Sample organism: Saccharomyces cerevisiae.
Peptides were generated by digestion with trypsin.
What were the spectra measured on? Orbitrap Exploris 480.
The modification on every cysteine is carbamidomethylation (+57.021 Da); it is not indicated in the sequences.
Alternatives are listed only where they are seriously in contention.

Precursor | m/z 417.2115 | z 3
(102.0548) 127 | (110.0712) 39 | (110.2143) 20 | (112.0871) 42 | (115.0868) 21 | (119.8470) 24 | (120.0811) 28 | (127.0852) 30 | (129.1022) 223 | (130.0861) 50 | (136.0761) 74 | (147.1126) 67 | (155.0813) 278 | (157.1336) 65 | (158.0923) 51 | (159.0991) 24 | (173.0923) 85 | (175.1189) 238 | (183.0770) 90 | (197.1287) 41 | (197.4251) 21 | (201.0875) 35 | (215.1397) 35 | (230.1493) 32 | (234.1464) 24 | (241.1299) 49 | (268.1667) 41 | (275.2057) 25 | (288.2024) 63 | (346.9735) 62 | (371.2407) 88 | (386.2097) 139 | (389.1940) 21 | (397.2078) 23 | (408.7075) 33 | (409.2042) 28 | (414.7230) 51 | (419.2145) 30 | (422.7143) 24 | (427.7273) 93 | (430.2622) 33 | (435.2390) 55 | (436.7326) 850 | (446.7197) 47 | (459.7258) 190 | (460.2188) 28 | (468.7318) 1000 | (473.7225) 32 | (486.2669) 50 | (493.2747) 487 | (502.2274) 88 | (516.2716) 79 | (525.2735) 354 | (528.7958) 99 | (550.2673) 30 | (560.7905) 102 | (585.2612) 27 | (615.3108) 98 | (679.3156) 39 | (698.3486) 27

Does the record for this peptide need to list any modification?
Yes. To report: oxidation on M8.

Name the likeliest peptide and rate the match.
* EAITREDM[+15.9949]IR	99%

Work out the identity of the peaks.
y1+ 175.1189
y2+ 288.2024
y3+ 435.2390
y4+ 550.2673
y5+ 679.3156
y7++ 468.7318
y8++ 525.2735
y9++ 560.7905
b2+ 201.0875
y1-NH3+ 158.0923
y3-CH4SO+ 371.2407
y4-CH4SO+ 486.2669
y5-CH4SO+ 615.3108
y6-H2O++ 409.2042
y7-CH4SO++ 436.7326
y7-H2O++ 459.7258
y7-NH3++ 460.2188
y8-CH4SO++ 493.2747
y8-H2O++ 516.2716
y9-CH4SO++ 528.7958
b2-H2O+ 183.0770
b4-H2O+ 397.2078
a1+ 102.0548
a2+ 173.0923
IT-H2O internal 197.1287
IT internal 215.1397
TRED internal 502.2274
R-NH3 immonium 112.0871

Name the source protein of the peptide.
Mitochondrial inner membrane m-AAA protease component YTA10 (AFG3, P39925), residues 718 to 727.